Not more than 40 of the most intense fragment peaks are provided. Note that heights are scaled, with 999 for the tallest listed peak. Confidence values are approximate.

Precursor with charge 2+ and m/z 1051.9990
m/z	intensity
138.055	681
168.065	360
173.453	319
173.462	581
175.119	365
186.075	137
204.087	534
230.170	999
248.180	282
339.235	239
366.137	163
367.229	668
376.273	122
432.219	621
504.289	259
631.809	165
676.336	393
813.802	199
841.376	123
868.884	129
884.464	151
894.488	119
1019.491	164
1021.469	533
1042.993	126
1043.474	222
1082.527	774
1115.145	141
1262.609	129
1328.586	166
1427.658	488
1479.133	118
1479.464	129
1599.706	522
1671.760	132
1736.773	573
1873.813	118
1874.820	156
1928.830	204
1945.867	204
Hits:
  [+229.1629]-HHGDVMDLQFFDQER | 99%
PTMs: a TMT 6/10/11-plex tag on the N-terminus
Chemical formula: C89[13C]4H136N25[15N]O28S
Precursor error: -0.4 ppm
Matched intensity: 61%
Organism: Homo sapiens
Residues the ladder does not order: G3-D4, M6-D7, L8-Q9, F10-D12, Q13-E14
Assignments: {"175.119": "y1", "432.219": "y3", "841.376": "y6", "1082.527": "y8", "1328.586": "y10", "1427.658": "y11", "1599.706": "y13", "1736.773": "y14", "868.884": "y14^2", "367.229": "b1", "504.289": "b2", "676.336": "b4", "1021.469": "b7", "1262.609": "b9", "631.809": "b9^2", "1671.760": "b12", "339.235": "a1", "1042.993": "prec-H2O^2", "1043.474": "prec-NH3^2", "230.170": "intact tag"}

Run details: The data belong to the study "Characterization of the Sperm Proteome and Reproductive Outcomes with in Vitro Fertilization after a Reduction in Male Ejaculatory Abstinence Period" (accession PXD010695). Species of origin: Homo sapiens. The sample: material: sperm from semen; clinical group: normal. Peptides were produced with trypsin as the protease. Fragmentation: HCD; instrument: Orbitrap Fusion.